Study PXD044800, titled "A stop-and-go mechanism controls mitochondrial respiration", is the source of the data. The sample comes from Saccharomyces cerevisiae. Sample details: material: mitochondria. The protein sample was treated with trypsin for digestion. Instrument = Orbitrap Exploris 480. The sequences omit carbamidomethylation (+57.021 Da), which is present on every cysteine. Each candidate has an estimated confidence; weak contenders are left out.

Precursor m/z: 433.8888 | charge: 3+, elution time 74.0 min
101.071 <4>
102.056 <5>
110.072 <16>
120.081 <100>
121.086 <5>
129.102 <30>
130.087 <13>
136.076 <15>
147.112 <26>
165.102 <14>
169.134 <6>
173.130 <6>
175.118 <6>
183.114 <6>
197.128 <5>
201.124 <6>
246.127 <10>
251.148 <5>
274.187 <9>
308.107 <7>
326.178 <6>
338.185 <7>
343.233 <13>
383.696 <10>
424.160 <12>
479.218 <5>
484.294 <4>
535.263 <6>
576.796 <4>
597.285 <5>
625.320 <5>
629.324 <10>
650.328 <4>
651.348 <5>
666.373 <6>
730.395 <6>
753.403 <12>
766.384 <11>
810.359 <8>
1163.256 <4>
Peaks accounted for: 120.081 [imm F], 129.102 [y1-H2O], 147.112 [y1], 110.072 [imm H], 130.087 [y1-NH3], 343.233 [y3], 424.160 [int(HGND)], 766.384 [y7], 629.324 [y6], 383.696 [y7²⁺], 308.107 [b2], 169.134 [int(PV-CO)], 251.148 [int(IH)], 479.218 [b8²⁺], 197.128 [int(PV)], 650.328 [precursor²⁺], 576.796 [y10²⁺]
Proposed sequence: FCIIHGNDPVK, confident
Elemental formula: C58H90N16O16S; Theoretical neutral mass: 1298.6441 Da; Protein: Early meiotic induction protein 1 (EMI1, Q04406); Species: Saccharomyces cerevisiae; Precursor neutral mass: 1298.645 Da; Residues the ladder does not order: G6-D8, P9-V10